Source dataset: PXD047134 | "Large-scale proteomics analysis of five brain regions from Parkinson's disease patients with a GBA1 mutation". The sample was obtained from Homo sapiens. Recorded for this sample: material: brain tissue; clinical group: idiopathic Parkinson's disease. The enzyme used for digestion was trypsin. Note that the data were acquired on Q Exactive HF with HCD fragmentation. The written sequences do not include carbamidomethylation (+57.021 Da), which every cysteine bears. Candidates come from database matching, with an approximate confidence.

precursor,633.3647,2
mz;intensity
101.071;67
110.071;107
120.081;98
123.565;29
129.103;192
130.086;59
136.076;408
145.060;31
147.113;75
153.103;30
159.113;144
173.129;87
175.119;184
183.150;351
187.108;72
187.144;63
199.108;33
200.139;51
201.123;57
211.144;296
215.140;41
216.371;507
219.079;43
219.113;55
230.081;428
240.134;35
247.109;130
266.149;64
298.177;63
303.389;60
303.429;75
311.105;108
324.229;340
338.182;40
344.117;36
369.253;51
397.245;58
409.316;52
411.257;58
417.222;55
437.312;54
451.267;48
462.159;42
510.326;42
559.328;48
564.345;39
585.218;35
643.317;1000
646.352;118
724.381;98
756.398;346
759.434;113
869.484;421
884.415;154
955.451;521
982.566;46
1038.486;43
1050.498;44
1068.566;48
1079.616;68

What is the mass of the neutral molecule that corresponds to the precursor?
Applying (m/z − 1.00728) × 2 yields 1264.715 Da.

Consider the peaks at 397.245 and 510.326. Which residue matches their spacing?
Measured gap 113.081 versus residue mass 113.084: a match to leucine or isoleucine (L/I).

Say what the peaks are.
y1 175.12, y3 417.22, y5 643.32, y6 756.40, y7 869.48, y8 982.57, y9 1079.62, b2 187.11, b4 397.25, b5 510.33, b3-H2O 266.15, a2 159.11, int. SPI 298.18, int. PIL 324.23, int. SPIL 411.26, int. PILI 437.31, imm Q 101.07

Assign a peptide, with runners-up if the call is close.
VSPILIPENQR, near certain

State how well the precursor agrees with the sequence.
Against the calculated m/z of 633.3642, the error is +0.7 ppm.

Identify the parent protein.
Cadherin-13 (CDH13, P55290), residues 142 to 152.

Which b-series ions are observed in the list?
b2, b4 and b5.